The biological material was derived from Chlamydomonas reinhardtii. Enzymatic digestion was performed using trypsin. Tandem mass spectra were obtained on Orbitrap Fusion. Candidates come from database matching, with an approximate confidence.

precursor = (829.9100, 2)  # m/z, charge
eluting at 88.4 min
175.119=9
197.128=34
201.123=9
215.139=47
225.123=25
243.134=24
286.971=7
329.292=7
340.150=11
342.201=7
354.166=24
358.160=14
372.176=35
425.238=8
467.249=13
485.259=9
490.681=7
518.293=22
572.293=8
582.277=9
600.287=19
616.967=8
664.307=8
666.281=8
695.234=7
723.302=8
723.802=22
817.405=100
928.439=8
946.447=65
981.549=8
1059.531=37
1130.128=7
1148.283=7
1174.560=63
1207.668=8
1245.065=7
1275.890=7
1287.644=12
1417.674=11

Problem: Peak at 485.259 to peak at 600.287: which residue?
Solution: With a residue mass of 115.027, aspartate (D) matches the gap of 115.028.

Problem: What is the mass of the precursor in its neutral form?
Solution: 1657.805 Da, from (m/z − 1.00728) × 2.

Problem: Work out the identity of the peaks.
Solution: 175.119 y1; 215.139 a2; 225.123 b2-H2O; 243.134 b2; 340.150 int. EID-H2O; 342.201 int. IDI; 354.166 b3-H2O; 358.160 int. EID; 372.176 b3; 467.249 b4-H2O; 485.259 b4; 518.293 y4; 572.293 a5; 582.277 b5-H2O; 600.287 b5; 817.405 y7; 928.439 y8-H2O; 946.447 y8; 1059.531 y9; 1174.560 y10; 1287.644 y11

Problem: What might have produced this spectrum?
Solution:
#1 EIEIDIEPSDTIER (confident)

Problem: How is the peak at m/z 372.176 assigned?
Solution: m/z 372.176 corresponds to b3, i.e. the first 3 residues (EIE), charge 1+.

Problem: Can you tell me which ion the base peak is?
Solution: m/z 817.405 is identified as y7, representing the last 7 residues (PSDTIER), charge 1+.

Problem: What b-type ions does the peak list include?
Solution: b2, b3, b4 and b5.

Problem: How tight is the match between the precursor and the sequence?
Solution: The calculated m/z is 829.9096, so the error is +0.5 ppm.